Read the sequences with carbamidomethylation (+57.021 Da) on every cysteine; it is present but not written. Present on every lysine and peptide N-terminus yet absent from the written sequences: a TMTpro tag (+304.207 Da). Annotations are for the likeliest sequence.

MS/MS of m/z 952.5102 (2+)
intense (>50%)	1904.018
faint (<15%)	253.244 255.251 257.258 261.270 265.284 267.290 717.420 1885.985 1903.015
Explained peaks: {"b4": 717.420, "precursor": 1904.018}
Candidate: QNGIECGGAYVK
Confidence: 60%
Precursor neutral mass: 1903.006 Da

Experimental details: Sample species: Cricetulus griseus. Conditions of this sample: run type: fraction series; strain: CHO-K1 GS; material: cells; extract: tryptic peptides, high pH reversed-phase fraction; fraction: fraction 3. The digest was prepared with trypsin. Acquisition was done on timsTOF Pro.